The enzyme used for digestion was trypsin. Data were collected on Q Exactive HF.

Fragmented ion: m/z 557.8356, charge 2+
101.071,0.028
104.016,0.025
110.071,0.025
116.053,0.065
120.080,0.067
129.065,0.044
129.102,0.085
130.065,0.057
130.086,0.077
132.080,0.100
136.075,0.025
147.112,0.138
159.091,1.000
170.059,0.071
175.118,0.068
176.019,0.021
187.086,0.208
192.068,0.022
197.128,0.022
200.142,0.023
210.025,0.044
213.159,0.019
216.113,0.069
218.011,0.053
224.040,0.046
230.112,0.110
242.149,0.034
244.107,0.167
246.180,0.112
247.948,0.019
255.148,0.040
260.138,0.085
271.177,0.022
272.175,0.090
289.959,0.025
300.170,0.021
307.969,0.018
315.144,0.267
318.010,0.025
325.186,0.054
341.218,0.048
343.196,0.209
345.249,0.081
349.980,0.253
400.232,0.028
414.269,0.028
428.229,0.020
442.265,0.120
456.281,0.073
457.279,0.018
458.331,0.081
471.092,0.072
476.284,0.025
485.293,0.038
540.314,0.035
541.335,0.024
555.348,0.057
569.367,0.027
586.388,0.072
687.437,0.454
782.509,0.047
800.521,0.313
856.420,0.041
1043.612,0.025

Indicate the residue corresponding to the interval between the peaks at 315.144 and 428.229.
The residue mass of leucine or isoleucine (L/I) is 113.084, which matches the gap of 113.085.

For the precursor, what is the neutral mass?
In daltons, 1113.657, from (m/z − 1.00728) × 2.

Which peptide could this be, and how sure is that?
  AGWLTQLVVK	0.99

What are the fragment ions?
147.112 [y1], 246.180 [y2], 345.249 [y3], 458.331 [y4], 586.388 [y5], 687.437 [y6], 800.521 [y7], 1043.612 [y9], 129.065 [b2], 315.144 [b3], 428.229 [b4], 129.102 [y1-H2O], 130.086 [y1-NH3], 569.367 [y5-NH3], 782.509 [y7-H2O], 485.293 [y8-NH3²⁺], 101.071 [a2], 400.232 [a4], 213.159 [internal LV], 216.113 [internal GW-CO], 230.112 [internal TQ], 242.149 [internal QL], 244.107 [internal GW], 272.175 [internal WL-CO], 300.170 [internal WL], 325.186 [internal LTQ-H2O], 341.218 [internal QLV], 343.196 [internal LTQ], 442.265 [internal TQLV], 456.281 [internal LTQL], 159.091 [W immonium]

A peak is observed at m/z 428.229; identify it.
The ion b4 accounts for m/z 428.229: the first 4 residues (AGWL), charge 1+.